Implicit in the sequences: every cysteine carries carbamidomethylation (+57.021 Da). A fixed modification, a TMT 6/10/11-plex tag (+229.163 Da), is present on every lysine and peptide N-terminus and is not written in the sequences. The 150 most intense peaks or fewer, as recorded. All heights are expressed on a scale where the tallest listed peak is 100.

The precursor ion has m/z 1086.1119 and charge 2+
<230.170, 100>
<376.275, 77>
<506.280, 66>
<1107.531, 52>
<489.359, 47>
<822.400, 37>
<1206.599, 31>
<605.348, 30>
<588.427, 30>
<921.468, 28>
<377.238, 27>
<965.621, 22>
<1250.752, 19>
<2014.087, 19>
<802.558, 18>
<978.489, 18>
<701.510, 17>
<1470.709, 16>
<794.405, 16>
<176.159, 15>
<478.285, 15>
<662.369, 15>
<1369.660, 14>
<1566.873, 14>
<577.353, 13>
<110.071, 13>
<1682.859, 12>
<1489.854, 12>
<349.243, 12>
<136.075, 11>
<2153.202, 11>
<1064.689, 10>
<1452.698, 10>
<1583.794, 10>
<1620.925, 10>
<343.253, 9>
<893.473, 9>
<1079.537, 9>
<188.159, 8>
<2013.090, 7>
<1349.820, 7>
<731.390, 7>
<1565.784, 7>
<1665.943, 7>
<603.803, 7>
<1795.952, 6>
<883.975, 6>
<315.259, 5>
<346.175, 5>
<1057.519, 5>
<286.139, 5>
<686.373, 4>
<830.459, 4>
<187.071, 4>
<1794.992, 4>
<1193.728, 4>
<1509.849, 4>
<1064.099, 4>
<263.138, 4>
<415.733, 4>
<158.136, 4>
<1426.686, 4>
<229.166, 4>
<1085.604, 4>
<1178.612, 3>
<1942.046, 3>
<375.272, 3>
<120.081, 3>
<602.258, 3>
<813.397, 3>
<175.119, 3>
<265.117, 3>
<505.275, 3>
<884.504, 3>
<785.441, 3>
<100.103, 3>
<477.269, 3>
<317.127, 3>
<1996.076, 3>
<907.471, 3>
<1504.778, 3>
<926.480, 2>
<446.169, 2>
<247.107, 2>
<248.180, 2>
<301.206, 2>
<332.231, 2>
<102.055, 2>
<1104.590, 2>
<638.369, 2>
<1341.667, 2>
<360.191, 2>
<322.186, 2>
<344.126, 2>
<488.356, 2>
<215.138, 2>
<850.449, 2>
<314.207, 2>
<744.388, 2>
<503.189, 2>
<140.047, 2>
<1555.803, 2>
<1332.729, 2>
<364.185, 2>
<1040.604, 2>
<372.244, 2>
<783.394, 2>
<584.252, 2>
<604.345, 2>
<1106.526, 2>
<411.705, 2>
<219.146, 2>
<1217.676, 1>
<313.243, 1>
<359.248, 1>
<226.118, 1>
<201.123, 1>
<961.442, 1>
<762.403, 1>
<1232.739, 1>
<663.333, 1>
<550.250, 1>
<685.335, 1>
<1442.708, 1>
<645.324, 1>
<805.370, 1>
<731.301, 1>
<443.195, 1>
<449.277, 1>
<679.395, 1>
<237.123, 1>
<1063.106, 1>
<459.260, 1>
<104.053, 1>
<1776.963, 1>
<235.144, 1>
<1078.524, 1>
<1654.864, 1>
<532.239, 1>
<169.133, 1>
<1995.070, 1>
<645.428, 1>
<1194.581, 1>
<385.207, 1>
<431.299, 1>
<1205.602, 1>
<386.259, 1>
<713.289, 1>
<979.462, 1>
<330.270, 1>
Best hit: FEVGCVGEVYTLVIK (0.99)
Mods: only the fixed ones
Elemental formula: C95[13C]8H165N19[15N]2O27S
Share of listed intensity explained: 76%
Backbone bonds with an ion: 14 of 14
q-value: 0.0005
Taxon: Nematostella vectensis
Precursor neutral mass: 2170.209 Da
Order not shown by the fragments: none
Assignments: 230.170: tag ion; 376.275: y1+; 506.280: b2+; 1107.531: b8+; 489.359: y2+; 822.400: b5+; 1206.599: b9+; 605.348: b3+; 588.427: y3+; 921.468: b6+; 377.238: b1+; 965.621: y6+; 1250.752: y9+; 802.558: y5+; 978.489: b7+; 701.510: y4+; 1470.709: b11+; 794.405: a5+; 478.285: a2+; 662.369: b4+; 1369.660: b10+; 1566.873: y12+; 577.353: a3+; 1682.859: b13+; 349.243: a1+; 136.075: Y immonium; 1064.689: y7+; 1452.698: b11-H2O+; 1583.794: b12+; 893.473: a6+; 1079.537: a8+; 1349.820: y10+; 1565.784: b12-H2O+; 1665.943: y13+; 1795.952: b14+; 346.175: int(VYT-H2O); 286.139: int(EVG); 187.071: int(GE); 1794.992: y14+; 1193.728: y8+; 1509.849: y11+; 263.138: int(VY); 1178.612: a9+; 120.081: F immonium; 265.117: int(YT); 477.269: int(VYTL); 317.127: int(VGC); 446.169: int(EVGC); 247.107: int(YT-H2O); 102.055: E immonium; 1341.667: a10+; 215.138: int(TL); 314.207: int(TLV); 1555.803: a12+; 364.185: int(VYT); 359.248: y1-NH3+; 1232.739: y9-H2O+; 1442.708: a11+; 237.123: int(YT-CO); 1776.963: y14-H2O+; 235.144: int(VY-CO); 1654.864: a13+; 385.207: int(VGEV)

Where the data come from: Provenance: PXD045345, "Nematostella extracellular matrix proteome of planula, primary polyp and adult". Origin (species): Nematostella vectensis. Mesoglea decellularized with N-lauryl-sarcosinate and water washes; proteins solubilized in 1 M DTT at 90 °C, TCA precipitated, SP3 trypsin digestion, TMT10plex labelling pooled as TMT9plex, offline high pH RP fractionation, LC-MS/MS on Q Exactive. Peptides were generated by digestion with trypsin. Analysis was carried out on Q Exactive.